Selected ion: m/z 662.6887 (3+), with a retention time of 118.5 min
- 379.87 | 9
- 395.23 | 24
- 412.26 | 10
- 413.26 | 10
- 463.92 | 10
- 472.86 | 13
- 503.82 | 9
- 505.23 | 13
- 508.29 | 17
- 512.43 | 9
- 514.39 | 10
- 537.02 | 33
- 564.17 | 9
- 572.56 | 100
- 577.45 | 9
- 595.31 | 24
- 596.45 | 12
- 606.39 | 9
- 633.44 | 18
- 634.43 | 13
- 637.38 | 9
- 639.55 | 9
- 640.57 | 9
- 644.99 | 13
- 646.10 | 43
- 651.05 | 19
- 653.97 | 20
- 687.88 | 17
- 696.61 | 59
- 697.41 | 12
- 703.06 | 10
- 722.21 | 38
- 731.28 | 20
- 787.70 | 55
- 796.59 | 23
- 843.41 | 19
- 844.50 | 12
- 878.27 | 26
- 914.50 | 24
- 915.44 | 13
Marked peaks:
| m/z | ion |
|---|---|
| 395.23 | y3 |
| 508.29 | y4 |
| 595.31 | y5 |
| 843.41 | y7 |
| 914.50 | y8 |
| 514.39 | b3 |
| 537.02 | b7(2+) |
| 572.56 | b8(2+) |
| 646.10 | b9(2+) |
| 696.61 | b10(2+) |
| 796.59 | b12(2+) |
| 878.27 | b13(2+) |
| 787.70 | b12-H2O(2+) |
| 633.44 | a4 |
| 596.45 | y5 M+1 |
| 844.50 | y7 M+1 |
| 915.44 | y8 M+1 |
Ranked matches:
#1 (+229.16)-LGNFPWQAFTSIYGR - 0.99
Modifications: a TMT 6/10/11-plex tag on the N-terminus
Elemental formula: C92[13C]4H137N22[15N]O23
Theoretical neutral mass: 1985.0362 Da
Cleavages seen: 8 of 14
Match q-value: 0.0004
Observed mass: 1985.044 Da
Stretches of unproven order: L1-N3, F4-Q7, G14-R15

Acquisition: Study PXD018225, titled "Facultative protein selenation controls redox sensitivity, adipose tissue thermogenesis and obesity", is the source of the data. The material is from Mus musculus. Proteins were digested with trypsin. For these measurements the instrument was LTQ Orbitrap Velos and fragmentation was done by CID. Fragment masses are of low resolution, good to about 0.5 m/z.